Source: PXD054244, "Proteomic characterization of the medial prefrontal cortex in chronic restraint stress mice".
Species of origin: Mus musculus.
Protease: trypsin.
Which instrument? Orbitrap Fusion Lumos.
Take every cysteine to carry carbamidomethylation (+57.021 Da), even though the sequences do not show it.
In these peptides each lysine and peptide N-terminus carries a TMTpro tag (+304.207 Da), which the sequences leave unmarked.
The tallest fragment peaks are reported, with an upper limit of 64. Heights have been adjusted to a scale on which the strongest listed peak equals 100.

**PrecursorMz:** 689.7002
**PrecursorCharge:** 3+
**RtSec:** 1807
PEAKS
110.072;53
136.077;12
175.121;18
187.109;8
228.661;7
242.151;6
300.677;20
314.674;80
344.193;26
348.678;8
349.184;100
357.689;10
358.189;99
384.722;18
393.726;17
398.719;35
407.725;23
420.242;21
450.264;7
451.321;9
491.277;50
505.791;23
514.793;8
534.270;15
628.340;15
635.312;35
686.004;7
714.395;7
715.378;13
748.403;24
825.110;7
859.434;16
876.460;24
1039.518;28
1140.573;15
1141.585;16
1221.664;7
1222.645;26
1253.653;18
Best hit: DAHSVITYQITSGNTR, probability 0.99
PTMs: only the fixed ones
Formula: C82[13C]7H144N24[15N]2O30
Theoretical neutral mass: 2066.0717 Da
Precursor error: +3.4 ppm
Explained intensity: 81%
Bond coverage: 12 of 15
Taxon: Mus musculus
Residues whose order the peaks leave open: S12-T15
Ions assigned:
ion	m/z
imm(H)	110.07
imm(Y)	136.08
y1	175.12
internal-SV	187.11
internal-QI	242.15
b3^2+	314.67
b4-H2O^2+	349.18
b4^2+	358.19
b5-H2O^2+	398.72
b5^2+	407.73
b1	420.24
b2	491.28
b7-H2O^2+	505.79
b7^2+	514.79
y5	534.27
b3	628.34
y6	635.31
b4	715.38
y7	748.40
y8-NH3	859.43
y8	876.46
y9	1039.52
y10	1140.57
y10 isotope	1141.59
y11	1253.65